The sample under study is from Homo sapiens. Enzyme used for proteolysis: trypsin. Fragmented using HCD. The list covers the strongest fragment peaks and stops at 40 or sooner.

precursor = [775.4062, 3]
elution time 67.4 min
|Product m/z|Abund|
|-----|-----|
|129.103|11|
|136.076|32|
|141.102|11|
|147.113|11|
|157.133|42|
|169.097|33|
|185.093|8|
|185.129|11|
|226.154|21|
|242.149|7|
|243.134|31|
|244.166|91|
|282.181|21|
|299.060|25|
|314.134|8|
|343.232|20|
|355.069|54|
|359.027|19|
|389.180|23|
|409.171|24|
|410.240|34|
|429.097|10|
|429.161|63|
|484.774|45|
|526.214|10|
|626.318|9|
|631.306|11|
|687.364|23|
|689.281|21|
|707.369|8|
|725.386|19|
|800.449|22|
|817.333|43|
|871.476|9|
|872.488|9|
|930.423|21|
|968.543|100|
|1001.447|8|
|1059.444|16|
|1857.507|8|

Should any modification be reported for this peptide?
The answer is no.

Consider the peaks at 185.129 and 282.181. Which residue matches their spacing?
The gap comes to 97.052. The residue that fits is proline (P), residue mass 97.053.

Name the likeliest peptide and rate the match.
{"ALPSEDPYQLELPALQSEVPK": "99%"}

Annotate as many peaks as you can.
129.103 [y_1-H2O+], 136.076 [imm Y], 141.102 [int(PA-CO)], 147.113 [y_1+], 157.133 [a_2+], 169.097 [int(PA)], 185.093 [int(PS)], 185.129 [b_2+], 226.154 [y_2-H2O+], 242.149 [int(QL)], 243.134 [int(LE)], 244.166 [y_2+], 282.181 [b_3+], 314.134 [int(PSE)], 343.232 [y_3+], 389.180 [int(PYQ)], 410.240 [int(PALQ)], 429.161 [int(PSED)], 484.774 [y_9++], 526.214 [int(PSEDP)], 626.318 [int(PALQSE)], 631.306 [int(PYQLE)], 687.364 [y_6+], 689.281 [int(PSEDPY)], 800.449 [y_7+], 871.476 [y_8+], 968.543 [y_9+], 1001.447 [b_9+]

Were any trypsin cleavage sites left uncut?
It has none.

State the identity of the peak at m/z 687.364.
The peak at m/z 687.364 comes from y_6+, that is, the last 6 residues (QSEVPK), charge 1+.

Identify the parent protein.
Cyclic AMP-responsive element-binding protein 3 (CREB3, O43889), residues 268 to 288.

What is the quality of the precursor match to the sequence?
Compared with the calculated m/z (775.4055), the error amounts to +0.9 ppm.